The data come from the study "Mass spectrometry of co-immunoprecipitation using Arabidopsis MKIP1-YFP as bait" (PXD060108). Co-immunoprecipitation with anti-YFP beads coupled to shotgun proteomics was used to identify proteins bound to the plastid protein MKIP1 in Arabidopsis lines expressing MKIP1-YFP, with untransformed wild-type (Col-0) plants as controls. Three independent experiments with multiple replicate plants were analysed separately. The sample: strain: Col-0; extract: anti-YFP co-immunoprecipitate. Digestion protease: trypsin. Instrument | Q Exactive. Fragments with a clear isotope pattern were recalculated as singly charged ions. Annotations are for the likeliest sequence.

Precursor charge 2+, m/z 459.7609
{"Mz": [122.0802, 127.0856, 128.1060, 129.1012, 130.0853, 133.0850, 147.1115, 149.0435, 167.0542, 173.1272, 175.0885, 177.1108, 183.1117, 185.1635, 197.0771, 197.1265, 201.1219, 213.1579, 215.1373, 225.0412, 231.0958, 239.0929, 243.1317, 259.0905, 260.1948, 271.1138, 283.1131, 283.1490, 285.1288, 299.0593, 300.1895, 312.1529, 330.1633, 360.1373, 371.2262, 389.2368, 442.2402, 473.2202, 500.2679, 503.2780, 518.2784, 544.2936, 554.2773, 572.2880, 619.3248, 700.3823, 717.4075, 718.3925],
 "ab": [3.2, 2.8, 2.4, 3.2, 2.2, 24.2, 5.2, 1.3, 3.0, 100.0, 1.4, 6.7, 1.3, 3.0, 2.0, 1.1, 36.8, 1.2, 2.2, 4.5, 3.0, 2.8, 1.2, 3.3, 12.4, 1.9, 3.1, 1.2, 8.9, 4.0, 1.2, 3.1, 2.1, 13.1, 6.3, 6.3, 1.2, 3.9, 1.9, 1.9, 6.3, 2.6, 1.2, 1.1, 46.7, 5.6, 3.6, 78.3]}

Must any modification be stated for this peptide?
No reportable modification.

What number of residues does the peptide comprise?
The peptide has 8 residues.

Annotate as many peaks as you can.
ion	m/z
y1	147.1115
y2	260.1948
y3	389.2368
y4	518.2784
y5	619.3248
y6	718.3925
b2	201.1219
b3	300.1895
y1-H2O	129.1012
y1-NH3	130.0853
y3-H2O	371.2262
y4-H2O	500.2679
y6-H2O	700.3823
b2-H2O	183.1117
a2	173.1272
int(LV-CO)	185.1635
int(LV)	213.1579
int(EL-CO)	215.1373
int(TE)	231.0958
int(EL)	243.1317
int(EE)	259.0905
int(VTE-H2O)	312.1529
int(VTE)	330.1633
int(TEE)	360.1373
int(TEEL)	473.2202

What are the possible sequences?
1) SLVTEELK 99%

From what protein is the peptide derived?
Chaperone protein ClpC1, chloroplastic (CLPC1, Q9FI56), residues 790 to 797 (not unique: other genes encoding it, 5).